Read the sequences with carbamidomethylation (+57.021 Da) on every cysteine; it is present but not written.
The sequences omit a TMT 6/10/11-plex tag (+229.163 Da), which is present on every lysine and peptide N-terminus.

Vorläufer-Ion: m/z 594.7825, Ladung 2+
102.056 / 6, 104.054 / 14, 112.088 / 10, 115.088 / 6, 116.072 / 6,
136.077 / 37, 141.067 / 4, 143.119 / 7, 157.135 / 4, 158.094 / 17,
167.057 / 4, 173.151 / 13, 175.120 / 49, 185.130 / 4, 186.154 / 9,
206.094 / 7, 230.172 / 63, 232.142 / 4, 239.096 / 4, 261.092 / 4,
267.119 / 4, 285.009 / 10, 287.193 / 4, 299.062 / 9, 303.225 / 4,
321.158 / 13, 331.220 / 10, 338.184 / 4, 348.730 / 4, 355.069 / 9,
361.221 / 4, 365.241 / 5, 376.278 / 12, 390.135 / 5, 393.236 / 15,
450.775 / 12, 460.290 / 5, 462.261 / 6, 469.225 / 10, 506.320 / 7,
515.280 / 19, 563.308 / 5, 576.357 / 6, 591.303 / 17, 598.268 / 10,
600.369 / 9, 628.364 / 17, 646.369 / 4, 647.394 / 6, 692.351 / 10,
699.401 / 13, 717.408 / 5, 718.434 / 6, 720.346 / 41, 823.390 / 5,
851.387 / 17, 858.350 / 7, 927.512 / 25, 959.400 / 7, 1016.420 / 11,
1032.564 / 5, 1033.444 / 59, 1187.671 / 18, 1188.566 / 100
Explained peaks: 102.056 [Imm-E]; 104.054 [Imm-M]; 112.088 [Imm-R-NH3]; 136.077 [Imm-Y]; 158.094 [y1-NH3]; 175.120 [y1]; 230.172 [tag ion]; 303.225 [a1]; 321.158 [y2-NH3]; 331.220 [b1]; 338.184 [y2]; 390.135 [MEE internal]; 462.261 [b2]; 469.225 [y3]; 563.308 [a3]; 591.303 [b3]; 598.268 [y4]; 692.351 [a4]; 720.346 [b4]; 823.390 [a5]; 851.387 [b5]; 858.350 [y6]; 1188.566 [precursor]
Top hit: TMEEMYR
Confidence: 0.99
Alternatives: nothing close
Modified residues: only the fixed ones
Elemental formula: C47[13C]4H82N11[15N]O16S2
Calculated mass: 1187.5518 Da
Mass error: -1.1 ppm
Matched intensity: 54%
Bonds covered: 6 of 6
Precursor neutral mass: 1187.550 Da
Termini: one end was not made by the enzyme
Stretches of unproven order: none

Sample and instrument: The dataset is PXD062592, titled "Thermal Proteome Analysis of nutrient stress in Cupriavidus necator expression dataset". The biological material was derived from Cupriavidus necator H16. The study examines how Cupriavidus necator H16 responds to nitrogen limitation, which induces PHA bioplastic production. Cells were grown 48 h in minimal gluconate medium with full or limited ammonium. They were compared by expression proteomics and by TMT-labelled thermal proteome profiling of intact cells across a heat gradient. Experimental condition: strain: H16; material: cells. Enzyme used for proteolysis: trypsin. Measurements were performed with Q Exactive as the instrument. The software merged each recognised isotope cluster into one peak at charge 1.